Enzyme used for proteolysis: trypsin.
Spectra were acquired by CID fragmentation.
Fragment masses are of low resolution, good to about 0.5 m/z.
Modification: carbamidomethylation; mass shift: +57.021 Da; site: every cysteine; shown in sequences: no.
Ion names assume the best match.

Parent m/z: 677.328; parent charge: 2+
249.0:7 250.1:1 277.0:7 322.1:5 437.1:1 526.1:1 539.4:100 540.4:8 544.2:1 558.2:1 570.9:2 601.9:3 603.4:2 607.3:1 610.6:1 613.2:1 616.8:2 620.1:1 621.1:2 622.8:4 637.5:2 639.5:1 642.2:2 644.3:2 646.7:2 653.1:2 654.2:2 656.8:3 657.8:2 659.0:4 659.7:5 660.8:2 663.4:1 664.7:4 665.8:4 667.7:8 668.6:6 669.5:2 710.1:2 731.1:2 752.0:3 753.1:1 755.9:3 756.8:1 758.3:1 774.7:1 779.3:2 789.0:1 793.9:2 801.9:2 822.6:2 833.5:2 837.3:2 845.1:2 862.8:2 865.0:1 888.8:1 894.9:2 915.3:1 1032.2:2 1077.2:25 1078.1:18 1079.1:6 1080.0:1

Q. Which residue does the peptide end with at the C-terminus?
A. That is arginine (R).

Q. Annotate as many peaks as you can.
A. 249.0 = a2 | 277.0 = b2 | 322.1 = y2 | 539.4 = y8++ | 601.9 = b5 | 622.8 = y4 | 731.1 = b6 | 752.0 = y5 | 753.1 = y5 isotope | 1032.2 = b8 | 1077.2 = y8 | 1078.1 = y8 isotope

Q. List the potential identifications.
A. IYPDIEWDFR [high, 85%]; LYPDLEWDFR [very low, 15%]
These differ only by I and L, which have the same mass.

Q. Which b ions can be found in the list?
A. b2, b5, b6 and b8.